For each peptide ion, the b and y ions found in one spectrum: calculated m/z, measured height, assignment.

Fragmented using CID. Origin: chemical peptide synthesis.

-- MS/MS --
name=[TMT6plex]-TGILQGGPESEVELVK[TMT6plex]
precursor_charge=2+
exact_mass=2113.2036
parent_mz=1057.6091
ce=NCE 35
peak_mz|abundance|ion
331.218|10|b1
376.276|56|y1
388.239|32|b2
475.344|31|y2
501.323|74|b3
588.428|45|y3
614.407|63|b4
717.471|30|y4
742.466|94|b5
799.488|42|b6
807.451|2|y13++
816.539|33|y5
856.509|57|b7
945.582|14|y6
953.562|3|b8
1032.614|42|y7
1082.604|33|b9
1161.656|3|y8
1169.636|12|b10
1258.709|46|y9
1298.679|33|b11
1315.731|39|y10
1372.752|100|y11
1397.747|21|b12
1500.811|21|y12
1526.790|36|b13
1613.895|33|y13
1639.874|28|b14
1726.979|2|y14
1738.943|42|b15
1784.000|8|y15

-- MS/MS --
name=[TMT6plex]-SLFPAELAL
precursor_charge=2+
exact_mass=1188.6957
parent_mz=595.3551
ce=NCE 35
peak_mz|abundance|ion
577.355|83|b3
613.356|50|y6
874.487|100|b6
987.571|50|b7

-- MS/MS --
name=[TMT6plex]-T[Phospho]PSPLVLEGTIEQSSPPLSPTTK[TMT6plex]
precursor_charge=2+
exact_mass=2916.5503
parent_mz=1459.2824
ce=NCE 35
peak_mz|abundance|ion
411.184|2|b1
477.323|3|y2
508.237|2|b2
578.371|3|y3
595.269|2|b3
675.424|33|y4
692.322|1|b4
762.456|20|y5
805.406|4|b5
807.451|2|y13++
875.540|6|y6
886.486|2|y15++
904.474|8|b6
951.007|2|y16++
972.593|12|y7
1007.549|4|y17++
1017.558|6|b7
1057.083|2|y18++
1069.646|100|y8
1113.625|2|y19++
1146.601|12|b8
1156.677|24|y9
1162.151|3|y20++
1203.622|4|b9
1205.668|3|y21++
1243.710|19|y10
1254.194|9|y22++
1304.670|3|b10
1371.768|15|y11
1417.754|7|b11
1500.811|12|y12
1546.797|7|b12
1613.895|7|y13
1674.855|5|b13
1714.943|8|y14
1761.887|2|b14
1771.964|16|y15
1848.919|4|b15
1901.006|8|y16
1945.972|1|b16

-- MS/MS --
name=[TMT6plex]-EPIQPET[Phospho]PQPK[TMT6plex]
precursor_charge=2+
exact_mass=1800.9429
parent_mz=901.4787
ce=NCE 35
peak_mz|abundance|ion
359.213|9|b1
376.276|5|y1
456.266|2|b2
473.328|42|y2
553.278|2|y7++
569.350|7|b3
673.850|7|y9++
697.408|35|b4
698.440|100|y4
722.376|5|y10++
794.461|1|b5
879.454|7|y5
923.504|5|b6
1008.496|8|y6
1104.518|1|b7
1105.549|14|y7
1329.629|13|b9
1346.692|4|y9
1443.745|7|y10

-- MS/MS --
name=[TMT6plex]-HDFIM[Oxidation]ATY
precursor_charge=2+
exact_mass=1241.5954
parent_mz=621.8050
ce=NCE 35
peak_mz|abundance|ion
283.129|9|y2
354.166|3|y3
367.229|2|b1
371.708|5|b4++
445.226|58|b5++
480.744|68|b6++
482.256|6|b2
501.201|6|y4
531.268|100|b7++
614.285|3|y5
629.324|6|b3
742.409|24|b4
761.354|5|y6
889.444|18|b5
960.481|17|b6

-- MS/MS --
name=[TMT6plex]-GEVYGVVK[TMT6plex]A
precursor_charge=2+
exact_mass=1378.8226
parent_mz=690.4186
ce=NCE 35
peak_mz|abundance|ion
287.192|6|b1
323.228|1|y4++
351.739|2|y5++
416.234|47|b2
433.271|2|y6++
447.313|24|y2
515.303|33|b3
546.381|25|y3
547.326|4|y8++
645.450|100|y4
678.366|24|b4
702.471|23|y5
735.387|14|b5
834.456|26|b6
865.534|54|y6
933.524|26|b7
964.603|33|y7
1093.646|4|y8

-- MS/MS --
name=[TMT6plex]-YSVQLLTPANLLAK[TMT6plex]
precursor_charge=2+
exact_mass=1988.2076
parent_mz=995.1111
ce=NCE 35
peak_mz|abundance|ion
376.276|12|y1
393.234|7|b1
447.313|12|y2
480.266|12|b2
560.397|8|y3
579.334|15|b3
673.481|5|y4
707.393|38|b4
787.524|6|y5
820.477|50|b5
858.561|4|y6
933.561|66|b6
955.614|100|y7
1034.608|66|b7
1056.661|54|y8
1169.745|37|y9
1202.698|3|b9
1282.830|21|y10
1316.741|3|b10
1410.888|19|y11
1429.825|7|b11
1509.957|5|y12
1542.909|8|b12
1596.989|11|y13
1613.946|9|b13

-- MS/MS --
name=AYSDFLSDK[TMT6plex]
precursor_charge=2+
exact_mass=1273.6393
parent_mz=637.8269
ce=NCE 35
peak_mz|abundance|ion
235.108|3|b2
322.140|4|b3
376.276|23|y1
419.747|5|y5++
437.167|10|b4
477.261|2|y6++
491.303|40|y2
520.777|11|y7++
578.335|100|y3
584.235|25|b5
602.308|14|y8++
691.419|40|y4
697.319|36|b6
784.351|14|b7
838.487|11|y5
899.378|11|b8
953.514|4|y6
1040.546|7|y7

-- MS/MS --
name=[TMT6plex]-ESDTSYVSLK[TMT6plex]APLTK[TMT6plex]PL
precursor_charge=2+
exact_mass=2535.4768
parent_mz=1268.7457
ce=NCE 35
peak_mz|abundance|ion
446.245|2|b2
561.272|20|b3
586.413|4|y3
662.319|4|b4
687.460|10|y4
719.992|5|y9++
749.352|8|b5
763.508|12|y10++
784.932|7|b10++
800.544|3|y5
813.042|4|y11++
820.451|7|b11++
868.977|6|b12++
894.574|14|y12++
897.597|48|y6
912.415|18|b6
925.519|8|b13++
938.090|3|y13++
968.634|35|y7
976.043|11|b14++
988.613|25|y14++
1011.483|29|b7
1046.127|4|y15++
1089.643|19|y16++
1098.515|16|b8
1154.672|100|b15++
1203.198|16|b16++
1211.599|23|b9
1325.892|23|y8
1438.976|10|y9
1526.008|24|y10
1568.857|36|b10
1625.077|5|y11
1639.894|37|b11
1736.947|2|b12
1788.140|3|y12
1850.031|11|b13
1875.172|2|y13
1951.079|6|b14
1976.220|11|y14

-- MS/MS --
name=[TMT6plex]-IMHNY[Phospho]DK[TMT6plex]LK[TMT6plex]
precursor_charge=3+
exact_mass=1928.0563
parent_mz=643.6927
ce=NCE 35
peak_mz|abundance|ion
481.326|1|y4++
489.360|2|y2
602.841|7|y5++
611.354|100|b3
659.862|3|y6++
720.859|2|b7++
725.397|2|b4
728.392|11|y7++
777.401|5|b8++
793.912|7|y8++
846.618|10|y3
1083.453|8|b6

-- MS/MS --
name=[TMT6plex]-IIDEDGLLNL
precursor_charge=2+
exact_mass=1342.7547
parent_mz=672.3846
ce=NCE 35
peak_mz|abundance|ion
246.145|27|y2
343.254|5|b1
359.229|12|y3
456.338|8|b2
472.313|3|y4
529.334|3|y5
571.365|7|b3
644.361|52|y6
700.408|8|b4
815.435|7|b5
872.456|27|b6
888.431|3|y8
985.540|100|b7
1098.624|95|b8
1212.667|3|b9

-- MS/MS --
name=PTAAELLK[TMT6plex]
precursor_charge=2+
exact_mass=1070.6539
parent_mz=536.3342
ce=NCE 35
peak_mz|abundance|ion
199.108|4|b2
270.145|8|b3
341.182|11|b4
366.247|4|y4++
376.276|100|y1
401.765|4|y5++
437.284|2|y6++
470.225|32|b5
487.808|12|y7++
489.360|84|y2
583.309|43|b6
602.444|50|y3
696.393|42|b7
731.486|33|y4
802.524|14|y5
873.561|19|y6
974.608|2|y7

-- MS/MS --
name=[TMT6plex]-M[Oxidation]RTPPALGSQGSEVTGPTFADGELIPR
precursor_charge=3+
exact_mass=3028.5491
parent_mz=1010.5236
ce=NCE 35
peak_mz|abundance|ion
385.256|4|y3
498.340|20|y4
533.307|4|b2
608.322|8|y11++
634.354|12|b3
642.850|8|b10++
671.361|8|b11++
684.404|100|y6
714.877|12|b12++
779.398|56|b13++
799.431|20|y7
801.412|4|y15++
828.932|88|b14++
870.468|44|y8
879.456|40|b15++
899.497|20|b6
907.967|52|b16++
1017.536|12|y9
1066.037|8|y21++
1080.552|16|b19++
1116.070|8|b20++
1118.584|8|y10
1156.635|8|b9
1173.583|92|b21++
1198.608|28|y24++
1202.094|4|b22++
1215.637|52|y11
1266.615|28|b23++
1272.658|76|y12
1323.158|20|b24++
1327.183|8|y26++
1373.706|80|y13
1379.700|48|b25++
1428.226|4|b26++
1428.747|8|b12
1472.774|20|y14
1557.789|4|b13
1601.817|8|y15
1656.858|8|b14
1745.870|4|y17
1757.905|4|b15